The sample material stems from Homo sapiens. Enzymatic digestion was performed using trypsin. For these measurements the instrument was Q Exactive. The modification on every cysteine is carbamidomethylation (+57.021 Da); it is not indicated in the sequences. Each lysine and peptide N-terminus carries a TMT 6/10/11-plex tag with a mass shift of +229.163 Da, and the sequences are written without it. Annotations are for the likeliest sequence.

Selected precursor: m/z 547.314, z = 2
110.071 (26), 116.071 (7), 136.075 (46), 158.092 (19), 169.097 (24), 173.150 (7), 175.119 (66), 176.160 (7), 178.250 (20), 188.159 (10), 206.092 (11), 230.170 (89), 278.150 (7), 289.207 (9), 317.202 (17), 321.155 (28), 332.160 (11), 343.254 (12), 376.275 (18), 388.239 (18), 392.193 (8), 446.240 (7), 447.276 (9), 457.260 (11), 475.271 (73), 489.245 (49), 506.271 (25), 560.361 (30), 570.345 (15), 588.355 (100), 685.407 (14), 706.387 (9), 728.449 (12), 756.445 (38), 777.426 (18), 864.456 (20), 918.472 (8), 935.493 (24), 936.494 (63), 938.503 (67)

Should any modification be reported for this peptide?
Negative.

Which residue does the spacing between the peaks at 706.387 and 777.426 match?
For a gap of 71.039, the match is alanine (A), with residue mass 71.037.

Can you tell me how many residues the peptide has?
8 residues long.

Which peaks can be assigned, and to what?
{"y1 +R": 175.119, "y4 +PAY": 506.271, "y6 +SL": 706.387, "y7 +A": 777.426, "b1 +S": 317.202, "b2 +A": 388.239, "b3 +S": 475.271, "b4 +L": 588.355, "b5 +P": 685.407, "b6 +A": 756.445, "y1-NH3": 158.092, "y2-NH3": 321.155, "y3-NH3": 392.193, "y4-NH3": 489.245, "b3-H2O": 457.260, "b4-H2O": 570.345, "a1": 289.207, "a3": 447.276, "a4": 560.361, "a6": 728.449, "int PA": 169.097, "int PAY": 332.160, "Imm-Y": 136.075, "cleaved tag": 230.170}

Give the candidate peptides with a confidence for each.
SASLPAYR (very high, 99%)

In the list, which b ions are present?
b1, b2, b3, b4, b5 and b6.

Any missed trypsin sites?
Count: 0.

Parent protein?
Actin-binding LIM protein 3 (ABLIM3, O94929), residues 583 to 590.